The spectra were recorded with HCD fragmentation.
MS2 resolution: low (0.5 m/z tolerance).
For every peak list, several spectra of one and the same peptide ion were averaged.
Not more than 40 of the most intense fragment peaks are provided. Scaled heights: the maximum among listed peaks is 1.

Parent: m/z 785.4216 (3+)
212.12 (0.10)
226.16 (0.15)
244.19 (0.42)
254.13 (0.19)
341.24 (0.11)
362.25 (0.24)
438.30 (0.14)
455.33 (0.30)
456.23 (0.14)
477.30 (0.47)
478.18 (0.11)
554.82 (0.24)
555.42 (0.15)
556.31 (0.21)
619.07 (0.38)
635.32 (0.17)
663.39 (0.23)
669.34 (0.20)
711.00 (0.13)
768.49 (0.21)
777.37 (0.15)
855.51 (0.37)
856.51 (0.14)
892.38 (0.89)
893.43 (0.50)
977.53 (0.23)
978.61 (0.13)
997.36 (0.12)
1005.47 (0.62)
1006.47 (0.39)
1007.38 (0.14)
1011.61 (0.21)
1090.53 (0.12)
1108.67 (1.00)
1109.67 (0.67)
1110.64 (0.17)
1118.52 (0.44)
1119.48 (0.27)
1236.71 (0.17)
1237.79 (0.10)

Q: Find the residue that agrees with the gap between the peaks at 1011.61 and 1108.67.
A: The distance between the peaks is 97.06, which fits the residue mass of proline (P), 97.05.

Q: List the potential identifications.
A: Q(pyro)IHDWNDLIKPGVSVITPNPK, probability 0.99

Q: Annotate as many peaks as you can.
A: {"226.16": "y2-H2O", "244.19": "y2", "341.24": "y3-NH3", "362.25": "b3", "438.30": "y4-NH3", "455.33": "y4", "477.30": "b4", "478.18": "b4 13C", "554.82": "y11++", "556.31": "y5", "619.07": "y12++", "635.32": "a5", "663.39": "b5 or b11-H2O++", "669.34": "y6", "711.00": "y19+++", "768.49": "y7", "777.37": "b6", "855.51": "y8", "856.51": "y8 13C", "892.38": "b7", "893.43": "b7 13C", "997.36": "y18++", "1005.47": "b8", "1006.47": "b8 13C", "1011.61": "y10", "1090.53": "a9", "1108.67": "y11", "1109.67": "y11 13C", "1118.52": "b9", "1119.48": "b9 13C", "1236.71": "y12", "1237.79": "y12 13C"}